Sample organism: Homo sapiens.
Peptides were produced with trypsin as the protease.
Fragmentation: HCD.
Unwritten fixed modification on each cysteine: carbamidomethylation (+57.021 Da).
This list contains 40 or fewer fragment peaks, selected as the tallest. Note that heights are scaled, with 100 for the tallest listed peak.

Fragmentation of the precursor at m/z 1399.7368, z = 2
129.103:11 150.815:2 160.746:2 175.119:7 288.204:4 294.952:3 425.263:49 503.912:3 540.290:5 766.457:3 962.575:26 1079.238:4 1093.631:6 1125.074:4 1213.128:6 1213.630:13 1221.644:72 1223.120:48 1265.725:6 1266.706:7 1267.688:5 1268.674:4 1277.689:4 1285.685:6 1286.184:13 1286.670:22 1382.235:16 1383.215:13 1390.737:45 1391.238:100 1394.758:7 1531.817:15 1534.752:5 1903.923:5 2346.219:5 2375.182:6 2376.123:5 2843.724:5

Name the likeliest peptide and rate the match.
EVKPPALSMSNLHEATMPVLLDHLR
Match confidence: confident, 99%

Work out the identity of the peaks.
1391.238: precursor-NH3++
1221.644: y22++
425.263: y3
1390.737: precursor-H2O++
962.575: y8
1531.817: y13
1213.630: y22-NH3++ isotope
1286.184: y23++ isotope
1394.758: y12
175.119: y1
1213.128: y22-NH3++
1285.685: y23++
1265.725: y11
1093.631: y9
540.290: y4
1267.688: b12
288.204: y2
766.457: y6

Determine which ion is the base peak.
The peak at m/z 1391.238 is the ion precursor-NH3++, which here means the whole peptide after loss of ammonia.

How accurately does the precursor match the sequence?
Since the calculated m/z is 1399.7382, the error works out to -1.0 ppm.

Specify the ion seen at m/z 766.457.
What appears at m/z 766.457 is y6, namely the last 6 residues (LLDHLR), charge 1+.

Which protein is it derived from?
Protein FAM13C (FAM13C, Q8NE31), residues 495 to 519.